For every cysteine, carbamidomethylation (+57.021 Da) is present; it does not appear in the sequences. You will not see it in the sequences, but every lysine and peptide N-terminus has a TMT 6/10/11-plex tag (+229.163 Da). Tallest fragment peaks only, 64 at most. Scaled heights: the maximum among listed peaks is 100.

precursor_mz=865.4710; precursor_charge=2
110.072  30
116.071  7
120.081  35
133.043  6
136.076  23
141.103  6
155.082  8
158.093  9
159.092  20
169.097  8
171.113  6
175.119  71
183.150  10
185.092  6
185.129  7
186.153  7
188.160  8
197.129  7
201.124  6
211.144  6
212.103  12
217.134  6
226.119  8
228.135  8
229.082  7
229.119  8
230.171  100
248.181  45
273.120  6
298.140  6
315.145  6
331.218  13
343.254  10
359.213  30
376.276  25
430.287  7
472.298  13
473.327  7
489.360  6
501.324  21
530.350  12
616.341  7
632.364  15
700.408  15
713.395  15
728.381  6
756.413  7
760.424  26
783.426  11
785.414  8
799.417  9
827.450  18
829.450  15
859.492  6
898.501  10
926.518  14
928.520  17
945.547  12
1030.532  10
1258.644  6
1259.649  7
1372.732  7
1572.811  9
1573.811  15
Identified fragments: y(1) at 175.119 | y(5) at 616.341 | y(8) at 1030.532 | y(10) at 1258.644 | b(1) at 359.213 | b(2) at 472.298 | b(4) at 700.408 | b(5) at 829.450 | b(6) at 928.520 | y(1)-NH3 at 158.093 | y(2)-NH3 at 273.120 | a(1) at 331.218 | imm(W) at 159.092 | intact tag at 230.171 | y(10) 13C at 1259.649
What it could be: {"EIIDEVWQVVDR": 0.99}
PTMs: only the fixed ones; Formula: C75[13C]4H125N18[15N]O24; Intensity explained: 37%; Backbone bonds with an ion: 7 of 11; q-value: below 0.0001; Measured neutral mass: 1728.927 Da; Order taken from the database: I3-D4, Q8-D11

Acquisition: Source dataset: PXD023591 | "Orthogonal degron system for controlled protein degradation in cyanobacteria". The sample analysed here came from Synechococcus elongatus PCC 7942 = FACHB-805. Sample conditions: strain: PCC 7942; method: TMT labelling, nanoLC-MS/MS Q Exactive HF-X, HCD DDA; mixed conditions: uninduced, 2 h induced, 4 h induced degron system (3 replicates each). The peptides come from proteins digested with trypsin.